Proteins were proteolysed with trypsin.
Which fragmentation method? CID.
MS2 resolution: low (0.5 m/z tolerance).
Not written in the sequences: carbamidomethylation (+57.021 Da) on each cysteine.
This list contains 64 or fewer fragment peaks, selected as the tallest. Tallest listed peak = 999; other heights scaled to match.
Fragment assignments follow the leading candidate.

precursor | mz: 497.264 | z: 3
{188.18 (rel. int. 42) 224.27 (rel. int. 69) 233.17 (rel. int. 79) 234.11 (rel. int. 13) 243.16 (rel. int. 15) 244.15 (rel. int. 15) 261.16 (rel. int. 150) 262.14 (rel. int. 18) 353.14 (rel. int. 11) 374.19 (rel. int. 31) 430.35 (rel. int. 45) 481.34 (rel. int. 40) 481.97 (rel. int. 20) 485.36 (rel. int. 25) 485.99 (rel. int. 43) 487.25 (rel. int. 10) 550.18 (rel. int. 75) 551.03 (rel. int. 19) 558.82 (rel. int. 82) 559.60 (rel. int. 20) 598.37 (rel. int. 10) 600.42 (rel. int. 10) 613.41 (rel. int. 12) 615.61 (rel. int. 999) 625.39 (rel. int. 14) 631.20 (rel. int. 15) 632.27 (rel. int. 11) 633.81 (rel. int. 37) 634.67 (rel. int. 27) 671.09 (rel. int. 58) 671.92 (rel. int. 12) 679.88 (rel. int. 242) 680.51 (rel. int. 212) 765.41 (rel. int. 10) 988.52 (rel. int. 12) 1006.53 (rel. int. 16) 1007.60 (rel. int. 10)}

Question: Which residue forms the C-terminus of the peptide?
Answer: Lysine (K)

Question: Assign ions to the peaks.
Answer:
mz,ion
224.27,y2
430.35,y7++
558.82,y9++
615.61,y10++
679.88,y11++
261.16,b2
374.19,b3
633.81,b10++
485.99,y8-H2O++
671.09,y11-H2O++
485.36,b4-NH3
233.17,a2

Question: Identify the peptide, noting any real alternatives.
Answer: MELQEMQLK(+6.02)EAK(+6.02) (0.99)

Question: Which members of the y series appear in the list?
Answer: y2, y7, y9, y10 and y11.

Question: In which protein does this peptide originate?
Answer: Tropomyosin beta chain (Tpm2, P58774), residues 141 to 152.

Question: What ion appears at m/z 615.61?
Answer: The peak at m/z 615.61 is the ion y10++, which here means the last 10 residues (LQEMQLKEAK), charge 2+.